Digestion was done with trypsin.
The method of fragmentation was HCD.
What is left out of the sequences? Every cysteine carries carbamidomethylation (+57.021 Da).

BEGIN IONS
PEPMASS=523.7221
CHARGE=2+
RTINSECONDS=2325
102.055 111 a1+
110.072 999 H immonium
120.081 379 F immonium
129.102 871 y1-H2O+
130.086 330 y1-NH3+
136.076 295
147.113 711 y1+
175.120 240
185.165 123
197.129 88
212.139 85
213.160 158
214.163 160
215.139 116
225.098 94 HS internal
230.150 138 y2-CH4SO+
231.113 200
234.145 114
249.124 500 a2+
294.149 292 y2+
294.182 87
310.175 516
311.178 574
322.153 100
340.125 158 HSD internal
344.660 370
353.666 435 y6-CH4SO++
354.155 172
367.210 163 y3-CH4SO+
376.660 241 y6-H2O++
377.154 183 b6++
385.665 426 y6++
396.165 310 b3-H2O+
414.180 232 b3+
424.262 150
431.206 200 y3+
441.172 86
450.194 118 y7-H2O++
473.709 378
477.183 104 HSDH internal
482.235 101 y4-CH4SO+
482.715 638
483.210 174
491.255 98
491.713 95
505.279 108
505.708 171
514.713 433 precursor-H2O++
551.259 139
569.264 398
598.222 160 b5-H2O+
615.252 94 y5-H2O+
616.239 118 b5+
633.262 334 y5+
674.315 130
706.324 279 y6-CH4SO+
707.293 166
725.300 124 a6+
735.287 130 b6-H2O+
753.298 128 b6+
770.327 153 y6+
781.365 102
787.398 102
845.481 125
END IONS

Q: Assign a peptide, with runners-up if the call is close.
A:
* EFHSDHM[+15.9949]K - 0.99

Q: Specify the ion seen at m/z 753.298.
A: The peak at m/z 753.298 comes from b6+, that is, the first 6 residues (EFHSDH), charge 1+.

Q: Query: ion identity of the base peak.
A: You are looking at H immonium at m/z 110.072, which corresponds to the immonium ion of histidine.